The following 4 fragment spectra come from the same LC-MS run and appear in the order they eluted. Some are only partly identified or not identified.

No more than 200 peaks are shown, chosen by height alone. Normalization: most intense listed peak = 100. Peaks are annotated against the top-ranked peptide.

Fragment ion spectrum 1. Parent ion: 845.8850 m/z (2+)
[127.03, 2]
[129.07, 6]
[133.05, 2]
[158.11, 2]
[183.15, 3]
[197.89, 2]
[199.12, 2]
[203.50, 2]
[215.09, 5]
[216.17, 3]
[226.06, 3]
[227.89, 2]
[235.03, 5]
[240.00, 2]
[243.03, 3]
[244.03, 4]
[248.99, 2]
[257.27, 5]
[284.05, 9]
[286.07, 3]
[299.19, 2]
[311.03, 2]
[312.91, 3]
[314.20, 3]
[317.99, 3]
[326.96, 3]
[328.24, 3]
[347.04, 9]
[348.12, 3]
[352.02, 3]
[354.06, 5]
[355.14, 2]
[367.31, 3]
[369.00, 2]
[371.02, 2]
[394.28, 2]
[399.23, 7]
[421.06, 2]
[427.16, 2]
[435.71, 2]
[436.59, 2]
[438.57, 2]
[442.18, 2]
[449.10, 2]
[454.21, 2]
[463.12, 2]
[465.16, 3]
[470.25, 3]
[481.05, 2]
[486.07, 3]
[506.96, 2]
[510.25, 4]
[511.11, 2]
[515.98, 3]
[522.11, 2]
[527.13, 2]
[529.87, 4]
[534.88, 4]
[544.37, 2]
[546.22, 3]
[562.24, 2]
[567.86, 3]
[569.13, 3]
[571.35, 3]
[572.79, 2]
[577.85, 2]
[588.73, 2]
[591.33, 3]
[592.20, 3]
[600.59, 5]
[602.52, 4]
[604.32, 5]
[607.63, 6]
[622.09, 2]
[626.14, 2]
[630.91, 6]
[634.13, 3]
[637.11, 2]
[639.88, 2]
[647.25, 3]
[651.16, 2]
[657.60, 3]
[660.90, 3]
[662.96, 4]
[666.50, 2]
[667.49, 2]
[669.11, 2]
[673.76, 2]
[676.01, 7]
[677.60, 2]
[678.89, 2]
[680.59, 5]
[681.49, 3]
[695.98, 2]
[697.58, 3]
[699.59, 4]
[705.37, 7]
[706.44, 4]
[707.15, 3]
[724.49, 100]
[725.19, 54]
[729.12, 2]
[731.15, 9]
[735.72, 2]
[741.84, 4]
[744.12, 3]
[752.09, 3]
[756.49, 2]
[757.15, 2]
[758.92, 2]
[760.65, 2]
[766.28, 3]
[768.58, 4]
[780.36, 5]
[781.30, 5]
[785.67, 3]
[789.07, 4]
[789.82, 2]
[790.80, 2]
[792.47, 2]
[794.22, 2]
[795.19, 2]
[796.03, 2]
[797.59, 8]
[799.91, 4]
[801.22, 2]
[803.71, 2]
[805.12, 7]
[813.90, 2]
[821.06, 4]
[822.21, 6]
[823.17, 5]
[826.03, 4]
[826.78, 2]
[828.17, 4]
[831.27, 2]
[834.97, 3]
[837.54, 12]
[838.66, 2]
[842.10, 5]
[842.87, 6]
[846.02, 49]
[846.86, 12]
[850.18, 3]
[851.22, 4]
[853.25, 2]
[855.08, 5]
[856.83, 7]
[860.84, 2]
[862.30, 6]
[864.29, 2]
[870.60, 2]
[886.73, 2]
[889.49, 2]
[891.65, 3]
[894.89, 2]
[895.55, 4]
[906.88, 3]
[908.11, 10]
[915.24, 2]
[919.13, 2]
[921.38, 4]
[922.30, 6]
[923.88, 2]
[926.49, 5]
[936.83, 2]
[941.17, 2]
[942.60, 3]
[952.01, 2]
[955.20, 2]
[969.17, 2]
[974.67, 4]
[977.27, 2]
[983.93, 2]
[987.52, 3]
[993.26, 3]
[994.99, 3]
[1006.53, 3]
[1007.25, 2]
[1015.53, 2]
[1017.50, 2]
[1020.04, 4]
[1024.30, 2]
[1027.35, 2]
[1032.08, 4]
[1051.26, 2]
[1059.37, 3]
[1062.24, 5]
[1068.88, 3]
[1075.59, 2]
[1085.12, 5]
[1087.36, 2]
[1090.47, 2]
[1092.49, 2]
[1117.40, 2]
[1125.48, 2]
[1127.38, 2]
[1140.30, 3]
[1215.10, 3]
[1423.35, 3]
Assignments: none
Matches: no peptide assigned

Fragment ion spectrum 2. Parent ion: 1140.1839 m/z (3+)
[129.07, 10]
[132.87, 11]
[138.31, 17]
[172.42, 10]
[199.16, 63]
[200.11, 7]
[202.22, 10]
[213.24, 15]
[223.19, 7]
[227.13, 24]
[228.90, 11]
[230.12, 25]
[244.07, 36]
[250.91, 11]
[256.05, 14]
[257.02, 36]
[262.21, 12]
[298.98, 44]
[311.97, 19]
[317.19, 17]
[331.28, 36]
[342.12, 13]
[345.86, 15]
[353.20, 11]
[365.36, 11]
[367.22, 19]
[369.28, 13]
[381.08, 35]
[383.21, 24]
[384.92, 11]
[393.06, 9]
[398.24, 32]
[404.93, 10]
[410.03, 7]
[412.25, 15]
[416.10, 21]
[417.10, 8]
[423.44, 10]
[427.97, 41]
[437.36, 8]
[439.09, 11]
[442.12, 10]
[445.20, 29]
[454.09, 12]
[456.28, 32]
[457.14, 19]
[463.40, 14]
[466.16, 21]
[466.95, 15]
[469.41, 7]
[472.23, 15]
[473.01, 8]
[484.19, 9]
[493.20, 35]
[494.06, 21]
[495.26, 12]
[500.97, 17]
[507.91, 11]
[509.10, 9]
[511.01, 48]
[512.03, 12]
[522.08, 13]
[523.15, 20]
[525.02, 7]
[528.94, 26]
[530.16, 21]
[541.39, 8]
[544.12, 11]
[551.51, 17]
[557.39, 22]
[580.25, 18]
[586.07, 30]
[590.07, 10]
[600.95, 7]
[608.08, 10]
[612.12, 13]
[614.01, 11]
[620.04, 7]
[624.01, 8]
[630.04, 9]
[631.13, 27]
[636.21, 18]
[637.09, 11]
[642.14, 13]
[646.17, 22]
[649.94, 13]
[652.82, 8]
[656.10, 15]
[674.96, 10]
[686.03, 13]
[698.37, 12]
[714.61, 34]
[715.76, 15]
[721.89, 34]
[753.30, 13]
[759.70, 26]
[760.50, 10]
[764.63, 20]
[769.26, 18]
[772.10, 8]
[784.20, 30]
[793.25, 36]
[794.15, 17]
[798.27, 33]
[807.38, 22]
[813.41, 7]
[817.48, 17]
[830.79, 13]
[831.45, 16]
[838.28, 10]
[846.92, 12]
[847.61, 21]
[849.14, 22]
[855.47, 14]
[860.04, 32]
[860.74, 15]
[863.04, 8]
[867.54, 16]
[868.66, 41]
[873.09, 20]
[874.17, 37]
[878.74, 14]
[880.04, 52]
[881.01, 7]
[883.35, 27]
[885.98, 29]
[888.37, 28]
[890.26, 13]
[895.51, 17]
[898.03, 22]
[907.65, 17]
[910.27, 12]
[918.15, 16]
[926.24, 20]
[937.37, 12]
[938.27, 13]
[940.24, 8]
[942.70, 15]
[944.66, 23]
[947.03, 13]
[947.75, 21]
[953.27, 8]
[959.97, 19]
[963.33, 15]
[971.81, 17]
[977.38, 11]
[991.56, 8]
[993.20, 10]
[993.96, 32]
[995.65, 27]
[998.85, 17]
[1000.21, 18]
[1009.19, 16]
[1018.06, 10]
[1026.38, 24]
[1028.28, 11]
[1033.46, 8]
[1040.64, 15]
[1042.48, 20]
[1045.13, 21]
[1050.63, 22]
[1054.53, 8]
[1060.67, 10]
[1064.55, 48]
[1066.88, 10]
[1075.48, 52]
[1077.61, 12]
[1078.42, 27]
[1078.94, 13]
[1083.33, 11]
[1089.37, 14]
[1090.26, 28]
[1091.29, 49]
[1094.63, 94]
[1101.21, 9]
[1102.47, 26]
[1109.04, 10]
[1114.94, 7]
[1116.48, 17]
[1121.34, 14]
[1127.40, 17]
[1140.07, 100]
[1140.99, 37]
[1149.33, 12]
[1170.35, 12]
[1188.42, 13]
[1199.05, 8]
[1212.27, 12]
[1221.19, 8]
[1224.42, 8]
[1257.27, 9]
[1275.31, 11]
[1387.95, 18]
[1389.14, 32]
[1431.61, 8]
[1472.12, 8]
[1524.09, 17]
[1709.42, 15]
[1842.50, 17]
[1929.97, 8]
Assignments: none
Matches: unassigned

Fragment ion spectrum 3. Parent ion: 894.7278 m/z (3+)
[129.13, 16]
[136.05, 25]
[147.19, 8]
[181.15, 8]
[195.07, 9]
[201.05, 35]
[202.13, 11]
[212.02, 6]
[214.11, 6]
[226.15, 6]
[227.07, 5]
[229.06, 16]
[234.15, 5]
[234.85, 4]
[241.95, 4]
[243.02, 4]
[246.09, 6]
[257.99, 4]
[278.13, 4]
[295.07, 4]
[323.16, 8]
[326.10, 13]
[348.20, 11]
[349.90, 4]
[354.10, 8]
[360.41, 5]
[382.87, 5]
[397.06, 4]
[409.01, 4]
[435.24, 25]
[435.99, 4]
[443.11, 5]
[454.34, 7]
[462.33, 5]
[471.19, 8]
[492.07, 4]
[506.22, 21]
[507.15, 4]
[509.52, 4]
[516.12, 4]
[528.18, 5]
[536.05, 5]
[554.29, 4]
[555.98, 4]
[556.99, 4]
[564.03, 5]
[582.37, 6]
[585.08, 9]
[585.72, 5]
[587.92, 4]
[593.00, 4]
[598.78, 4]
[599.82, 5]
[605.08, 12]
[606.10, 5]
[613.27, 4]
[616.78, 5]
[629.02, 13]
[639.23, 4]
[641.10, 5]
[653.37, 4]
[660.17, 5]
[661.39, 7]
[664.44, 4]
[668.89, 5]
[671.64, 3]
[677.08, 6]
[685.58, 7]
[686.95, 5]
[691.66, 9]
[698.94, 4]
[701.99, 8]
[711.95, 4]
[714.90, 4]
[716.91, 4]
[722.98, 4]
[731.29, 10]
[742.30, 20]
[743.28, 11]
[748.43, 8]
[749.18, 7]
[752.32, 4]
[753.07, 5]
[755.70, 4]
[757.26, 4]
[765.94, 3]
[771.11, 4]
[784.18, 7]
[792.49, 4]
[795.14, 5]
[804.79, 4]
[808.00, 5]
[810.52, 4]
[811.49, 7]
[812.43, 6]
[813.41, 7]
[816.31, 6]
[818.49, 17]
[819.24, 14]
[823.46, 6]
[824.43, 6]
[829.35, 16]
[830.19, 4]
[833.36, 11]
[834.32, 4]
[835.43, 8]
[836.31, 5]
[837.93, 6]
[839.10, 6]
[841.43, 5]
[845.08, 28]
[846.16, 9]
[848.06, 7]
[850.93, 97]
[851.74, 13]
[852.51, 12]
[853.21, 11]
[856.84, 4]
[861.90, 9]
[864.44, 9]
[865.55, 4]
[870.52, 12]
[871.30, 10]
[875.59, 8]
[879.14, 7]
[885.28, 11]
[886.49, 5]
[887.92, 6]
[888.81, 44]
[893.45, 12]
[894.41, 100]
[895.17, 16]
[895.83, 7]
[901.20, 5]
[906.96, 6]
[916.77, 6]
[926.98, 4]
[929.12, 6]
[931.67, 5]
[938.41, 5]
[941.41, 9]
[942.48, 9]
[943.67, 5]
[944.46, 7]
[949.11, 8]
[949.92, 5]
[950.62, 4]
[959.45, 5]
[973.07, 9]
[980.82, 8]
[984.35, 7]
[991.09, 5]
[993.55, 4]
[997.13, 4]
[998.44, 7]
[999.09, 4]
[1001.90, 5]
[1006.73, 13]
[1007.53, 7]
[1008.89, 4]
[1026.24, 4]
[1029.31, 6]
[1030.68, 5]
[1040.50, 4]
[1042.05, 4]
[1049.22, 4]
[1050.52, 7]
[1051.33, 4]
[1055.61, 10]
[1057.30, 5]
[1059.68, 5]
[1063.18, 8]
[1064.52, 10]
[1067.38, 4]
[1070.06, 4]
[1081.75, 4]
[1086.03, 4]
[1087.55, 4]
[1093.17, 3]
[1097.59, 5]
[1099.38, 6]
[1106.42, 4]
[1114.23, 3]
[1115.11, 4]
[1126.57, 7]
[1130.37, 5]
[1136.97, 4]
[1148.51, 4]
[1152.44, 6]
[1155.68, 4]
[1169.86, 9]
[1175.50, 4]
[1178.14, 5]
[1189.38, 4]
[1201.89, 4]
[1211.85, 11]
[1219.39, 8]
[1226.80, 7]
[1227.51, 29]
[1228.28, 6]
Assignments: none
Matches: none found

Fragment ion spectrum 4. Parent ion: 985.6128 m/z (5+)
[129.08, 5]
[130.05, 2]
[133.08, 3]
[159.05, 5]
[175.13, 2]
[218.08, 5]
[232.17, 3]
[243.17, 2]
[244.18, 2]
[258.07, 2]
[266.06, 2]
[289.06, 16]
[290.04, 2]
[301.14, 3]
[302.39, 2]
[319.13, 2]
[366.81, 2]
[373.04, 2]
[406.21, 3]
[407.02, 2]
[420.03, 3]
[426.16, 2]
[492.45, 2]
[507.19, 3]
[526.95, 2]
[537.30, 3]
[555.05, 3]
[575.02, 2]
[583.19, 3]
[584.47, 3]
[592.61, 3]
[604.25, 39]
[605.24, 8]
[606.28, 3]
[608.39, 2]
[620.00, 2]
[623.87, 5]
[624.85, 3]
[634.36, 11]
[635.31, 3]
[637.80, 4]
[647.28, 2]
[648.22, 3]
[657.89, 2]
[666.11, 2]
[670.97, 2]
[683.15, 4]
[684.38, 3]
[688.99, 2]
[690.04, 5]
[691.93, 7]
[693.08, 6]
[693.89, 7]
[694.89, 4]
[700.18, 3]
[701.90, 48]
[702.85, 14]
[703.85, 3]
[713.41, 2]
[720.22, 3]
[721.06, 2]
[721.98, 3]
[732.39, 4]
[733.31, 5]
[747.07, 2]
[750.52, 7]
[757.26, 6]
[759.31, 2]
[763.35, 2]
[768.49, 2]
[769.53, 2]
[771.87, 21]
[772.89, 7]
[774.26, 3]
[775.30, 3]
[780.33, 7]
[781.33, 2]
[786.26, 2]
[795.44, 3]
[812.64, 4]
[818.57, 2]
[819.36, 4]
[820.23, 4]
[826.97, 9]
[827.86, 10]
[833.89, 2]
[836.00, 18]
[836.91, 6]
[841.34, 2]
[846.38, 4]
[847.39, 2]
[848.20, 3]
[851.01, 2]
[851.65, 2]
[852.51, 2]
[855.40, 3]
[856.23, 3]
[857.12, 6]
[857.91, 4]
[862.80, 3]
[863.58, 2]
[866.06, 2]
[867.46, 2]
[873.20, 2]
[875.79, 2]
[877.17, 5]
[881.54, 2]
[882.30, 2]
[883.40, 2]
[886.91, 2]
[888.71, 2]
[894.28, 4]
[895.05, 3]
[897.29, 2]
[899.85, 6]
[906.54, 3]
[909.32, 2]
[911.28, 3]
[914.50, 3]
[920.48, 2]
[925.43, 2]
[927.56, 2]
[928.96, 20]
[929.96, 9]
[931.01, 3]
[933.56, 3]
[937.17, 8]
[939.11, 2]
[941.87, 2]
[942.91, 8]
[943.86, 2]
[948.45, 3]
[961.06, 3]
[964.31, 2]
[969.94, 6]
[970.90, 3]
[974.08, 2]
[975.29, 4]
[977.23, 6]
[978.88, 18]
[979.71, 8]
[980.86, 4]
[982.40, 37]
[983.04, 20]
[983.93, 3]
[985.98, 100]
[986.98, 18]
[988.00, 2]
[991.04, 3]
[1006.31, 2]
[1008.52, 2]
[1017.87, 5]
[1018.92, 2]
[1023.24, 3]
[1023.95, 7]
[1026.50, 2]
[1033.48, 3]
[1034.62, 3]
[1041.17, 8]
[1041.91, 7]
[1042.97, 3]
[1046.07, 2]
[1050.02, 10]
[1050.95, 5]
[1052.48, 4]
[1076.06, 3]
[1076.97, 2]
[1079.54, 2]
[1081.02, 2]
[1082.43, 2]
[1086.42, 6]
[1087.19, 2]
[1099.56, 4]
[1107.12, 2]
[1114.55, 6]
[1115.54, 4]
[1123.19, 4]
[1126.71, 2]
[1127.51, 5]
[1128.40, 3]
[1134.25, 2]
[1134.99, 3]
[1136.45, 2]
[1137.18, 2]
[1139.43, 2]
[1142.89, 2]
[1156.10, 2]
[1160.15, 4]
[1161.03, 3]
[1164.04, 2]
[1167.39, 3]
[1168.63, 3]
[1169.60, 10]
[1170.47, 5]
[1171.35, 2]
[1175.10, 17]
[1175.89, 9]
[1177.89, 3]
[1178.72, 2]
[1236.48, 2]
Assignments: none
Matches: unknown

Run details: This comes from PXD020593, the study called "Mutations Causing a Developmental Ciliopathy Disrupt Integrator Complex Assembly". Organisms in this study: Drosophila melanogaster and Homo sapiens. The study identifies INTS13 germline variants in families with an oral-facial-digital ciliopathy and tests how they affect Integrator complex assembly. These runs are affinity pull-downs from nuclear extracts of S2 cells expressing tagged wild-type INTS13, the two patient-derived INTS13 variants, or INTS15, compared with control pull-downs, to identify co-purifying Integrator subunits. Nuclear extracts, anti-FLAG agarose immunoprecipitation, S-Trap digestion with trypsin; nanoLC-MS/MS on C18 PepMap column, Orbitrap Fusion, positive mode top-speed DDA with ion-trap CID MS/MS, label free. Proteins were digested with trypsin. The instrument in this experiment was Orbitrap Fusion. Fragment m/z values are accurate only to about 0.5.